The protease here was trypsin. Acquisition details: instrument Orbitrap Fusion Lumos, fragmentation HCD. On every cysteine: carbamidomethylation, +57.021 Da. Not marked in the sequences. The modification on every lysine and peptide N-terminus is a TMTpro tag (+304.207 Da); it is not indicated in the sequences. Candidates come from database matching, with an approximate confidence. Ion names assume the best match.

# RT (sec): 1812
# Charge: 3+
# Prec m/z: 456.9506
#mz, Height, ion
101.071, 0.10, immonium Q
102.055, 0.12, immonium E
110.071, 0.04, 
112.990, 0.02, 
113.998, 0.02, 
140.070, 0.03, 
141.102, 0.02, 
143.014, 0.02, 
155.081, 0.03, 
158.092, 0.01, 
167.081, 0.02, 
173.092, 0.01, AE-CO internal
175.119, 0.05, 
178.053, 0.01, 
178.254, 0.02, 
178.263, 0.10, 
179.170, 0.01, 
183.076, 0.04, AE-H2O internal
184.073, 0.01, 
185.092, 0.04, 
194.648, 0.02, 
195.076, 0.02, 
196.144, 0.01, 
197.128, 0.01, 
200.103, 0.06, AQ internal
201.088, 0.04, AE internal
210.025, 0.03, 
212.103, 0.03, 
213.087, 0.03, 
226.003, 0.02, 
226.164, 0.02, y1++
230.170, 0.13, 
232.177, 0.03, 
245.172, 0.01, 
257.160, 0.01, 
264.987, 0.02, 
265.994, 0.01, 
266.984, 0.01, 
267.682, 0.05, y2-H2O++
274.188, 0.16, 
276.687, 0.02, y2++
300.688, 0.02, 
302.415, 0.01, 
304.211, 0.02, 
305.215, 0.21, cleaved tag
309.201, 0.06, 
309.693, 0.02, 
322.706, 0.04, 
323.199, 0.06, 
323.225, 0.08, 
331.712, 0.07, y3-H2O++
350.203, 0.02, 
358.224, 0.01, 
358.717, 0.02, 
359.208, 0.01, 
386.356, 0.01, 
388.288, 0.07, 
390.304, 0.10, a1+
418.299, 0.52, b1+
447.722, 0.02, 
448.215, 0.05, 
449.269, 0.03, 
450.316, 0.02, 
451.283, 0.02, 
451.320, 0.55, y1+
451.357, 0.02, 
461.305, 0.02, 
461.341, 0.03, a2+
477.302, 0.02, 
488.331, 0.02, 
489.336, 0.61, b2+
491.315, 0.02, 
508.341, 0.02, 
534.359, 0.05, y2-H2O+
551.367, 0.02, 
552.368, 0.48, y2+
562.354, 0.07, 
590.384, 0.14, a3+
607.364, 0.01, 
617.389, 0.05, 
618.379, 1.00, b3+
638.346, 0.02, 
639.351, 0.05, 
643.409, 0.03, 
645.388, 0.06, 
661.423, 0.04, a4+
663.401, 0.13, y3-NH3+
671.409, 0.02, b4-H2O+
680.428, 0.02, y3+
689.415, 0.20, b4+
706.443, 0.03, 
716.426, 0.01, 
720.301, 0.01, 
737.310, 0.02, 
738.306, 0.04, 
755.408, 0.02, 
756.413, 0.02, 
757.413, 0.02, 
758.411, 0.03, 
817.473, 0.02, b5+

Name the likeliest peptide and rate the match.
{"LAEAQTK": "high, 98%"}

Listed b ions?
b1, b2, b3, b4 and b5.

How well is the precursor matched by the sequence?
With a calculated m/z of 456.9496, the error comes to +2.2 ppm.

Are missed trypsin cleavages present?
Zero.

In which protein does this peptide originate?
Diablo IAP-binding mitochondrial protein (Diablo, Q9JIQ3), residues 206 to 212; it is shared, with other genes numbering 1.